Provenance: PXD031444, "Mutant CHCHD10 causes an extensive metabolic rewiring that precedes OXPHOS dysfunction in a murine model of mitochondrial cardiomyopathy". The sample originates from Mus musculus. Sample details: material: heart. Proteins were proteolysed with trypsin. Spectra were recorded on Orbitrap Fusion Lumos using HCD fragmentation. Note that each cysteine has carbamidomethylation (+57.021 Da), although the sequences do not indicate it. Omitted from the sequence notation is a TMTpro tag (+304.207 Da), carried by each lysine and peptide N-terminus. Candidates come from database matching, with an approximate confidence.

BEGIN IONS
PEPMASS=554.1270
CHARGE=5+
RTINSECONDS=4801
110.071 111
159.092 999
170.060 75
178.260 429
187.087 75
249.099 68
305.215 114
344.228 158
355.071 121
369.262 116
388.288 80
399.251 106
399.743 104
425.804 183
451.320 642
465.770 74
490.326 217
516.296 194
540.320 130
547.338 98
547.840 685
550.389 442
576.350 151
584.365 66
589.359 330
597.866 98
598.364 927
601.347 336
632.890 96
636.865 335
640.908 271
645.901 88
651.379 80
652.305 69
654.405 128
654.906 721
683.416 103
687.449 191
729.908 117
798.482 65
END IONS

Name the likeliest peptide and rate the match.
  KLEDTLWAGLTDQHVK [confident]

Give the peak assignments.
{"110.071": "immonium H", "159.092": "immonium W", "305.215": "whole tag", "344.228": "y3^2+", "369.262": "b1^2+", "399.743": "y4-NH3^2+", "425.804": "b2^2+", "451.320": "y1", "465.770": "y5^2+", "490.326": "b3^2+", "516.296": "y6^2+", "547.840": "b4^2+", "550.389": "y2", "589.359": "b5-H2O^2+", "598.364": "b5^2+", "601.347": "y8^2+", "636.865": "y9^2+", "645.901": "b6-H2O^2+", "654.906": "b6^2+", "687.449": "y3", "729.908": "y10^2+", "798.482": "y4-NH3"}

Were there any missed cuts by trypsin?
Missed after K1; count 1.